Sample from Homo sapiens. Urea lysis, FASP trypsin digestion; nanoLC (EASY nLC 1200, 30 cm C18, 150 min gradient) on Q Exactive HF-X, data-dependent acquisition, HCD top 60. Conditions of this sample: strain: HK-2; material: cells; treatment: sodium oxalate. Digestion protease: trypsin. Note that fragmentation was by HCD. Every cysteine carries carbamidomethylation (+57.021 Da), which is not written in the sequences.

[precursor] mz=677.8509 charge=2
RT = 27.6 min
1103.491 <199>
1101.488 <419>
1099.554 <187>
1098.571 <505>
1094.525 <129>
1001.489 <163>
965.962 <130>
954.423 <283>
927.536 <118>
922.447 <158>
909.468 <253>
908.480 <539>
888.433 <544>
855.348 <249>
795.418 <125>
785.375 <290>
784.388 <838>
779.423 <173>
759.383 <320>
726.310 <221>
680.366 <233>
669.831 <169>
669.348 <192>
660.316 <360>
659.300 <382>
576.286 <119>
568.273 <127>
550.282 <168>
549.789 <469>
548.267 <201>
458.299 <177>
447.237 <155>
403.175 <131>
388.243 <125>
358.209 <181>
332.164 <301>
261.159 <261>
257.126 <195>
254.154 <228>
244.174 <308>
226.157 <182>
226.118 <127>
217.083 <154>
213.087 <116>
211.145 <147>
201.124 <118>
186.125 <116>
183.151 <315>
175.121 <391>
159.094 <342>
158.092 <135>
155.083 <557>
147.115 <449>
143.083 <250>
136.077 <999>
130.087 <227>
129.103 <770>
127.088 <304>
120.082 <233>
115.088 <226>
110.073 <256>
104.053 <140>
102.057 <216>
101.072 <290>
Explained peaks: 147.115 -> y1 +K, 358.209 -> y3 +NP, 759.383 -> y6 +SQW, 888.433 -> y7 +E, 1098.571 -> y9 +PI, 549.789 -> y9++, 143.083 -> b2 +AA, 257.126 -> b3 +N, 129.103 -> y1-H2O, 130.087 -> y1-NH3, 226.157 -> y2-H2O, 115.088 -> a2, 669.348 -> precursor-NH3++, 101.072 -> Q immonium, 102.057 -> E immonium, 159.094 -> W immonium
Candidates:
#1 AANPIESQWNPK - 0.99
Elemental formula: C60H91N17O19 | Calculated mass: 1353.6677 Da | Error: +14.4 ppm | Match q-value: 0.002 | Source protein: DNA replication licensing factor MCM4 (MCM4, P33991) | Precursor neutral mass: 1353.687 Da | Specificity: one end was not made by the enzyme